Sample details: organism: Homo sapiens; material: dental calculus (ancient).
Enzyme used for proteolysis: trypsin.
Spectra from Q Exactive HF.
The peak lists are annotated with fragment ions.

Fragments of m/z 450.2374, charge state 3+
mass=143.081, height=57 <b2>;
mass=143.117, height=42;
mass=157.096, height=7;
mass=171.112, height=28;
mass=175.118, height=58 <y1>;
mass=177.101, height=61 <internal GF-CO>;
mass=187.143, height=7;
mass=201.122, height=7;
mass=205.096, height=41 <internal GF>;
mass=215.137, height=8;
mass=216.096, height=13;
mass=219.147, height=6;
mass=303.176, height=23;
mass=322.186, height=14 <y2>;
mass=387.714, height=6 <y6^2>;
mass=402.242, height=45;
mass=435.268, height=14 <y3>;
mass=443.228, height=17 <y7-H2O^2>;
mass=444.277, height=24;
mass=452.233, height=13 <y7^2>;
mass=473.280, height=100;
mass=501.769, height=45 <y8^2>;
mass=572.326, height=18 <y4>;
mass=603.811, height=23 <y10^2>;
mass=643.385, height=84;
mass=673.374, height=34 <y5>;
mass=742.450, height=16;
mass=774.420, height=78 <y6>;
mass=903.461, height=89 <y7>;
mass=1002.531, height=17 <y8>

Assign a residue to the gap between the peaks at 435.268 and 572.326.
The observed gap, 137.058, agrees with the residue mass of histidine (H), 137.059.

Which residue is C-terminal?
R, arginine.

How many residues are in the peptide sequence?
It contains 12 residues.

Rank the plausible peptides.
AAGFVETTHIFR
Probability correct: 0.99

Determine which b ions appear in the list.
b2.

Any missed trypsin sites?
Zero.